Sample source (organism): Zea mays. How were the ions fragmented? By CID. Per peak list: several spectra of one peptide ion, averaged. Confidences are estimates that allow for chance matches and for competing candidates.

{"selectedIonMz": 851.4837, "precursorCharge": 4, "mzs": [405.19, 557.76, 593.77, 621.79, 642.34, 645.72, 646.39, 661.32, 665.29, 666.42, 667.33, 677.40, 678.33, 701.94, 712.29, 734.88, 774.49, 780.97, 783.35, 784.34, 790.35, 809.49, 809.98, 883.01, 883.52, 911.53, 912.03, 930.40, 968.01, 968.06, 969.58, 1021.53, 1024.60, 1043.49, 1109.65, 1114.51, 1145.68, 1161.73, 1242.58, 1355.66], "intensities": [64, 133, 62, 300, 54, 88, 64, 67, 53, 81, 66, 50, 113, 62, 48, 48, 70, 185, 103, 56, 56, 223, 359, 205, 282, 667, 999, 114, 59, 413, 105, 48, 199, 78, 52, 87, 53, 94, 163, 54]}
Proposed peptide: FSWYQAFLAAGLLLGFGASAAVFIKKLFLPR (confident, 99%)
Bond coverage: 16 of 30; Order not shown by the fragments: F1-Q5, A18-S19, A21-V22, F23-R31
Annotated peaks: 1161.73 [y9] | 666.42 [y11++ +AV] | 701.94 [y12++ +A] | 780.97 [y14++ +AS] | 809.49 [y15++ +G] | 883.01 [y16++ +F] | 911.53 [y17++ +G] | 968.06 [y18++ +L] | 645.72 [y18+++] | 1024.60 [y19++ +L] | 1109.65 [y21++ +GL] | 712.29 [b5] | 783.35 [b6 +A] | 930.40 [b7 +F] | 1043.49 [b8 +L] | 1114.51 [b9 +A] | 1242.58 [b11 +AG] | 1355.66 [b12 +L] | 809.98 [y15++ M+1] | 883.52 [y16++ M+1] | 912.03 [y17++ M+1]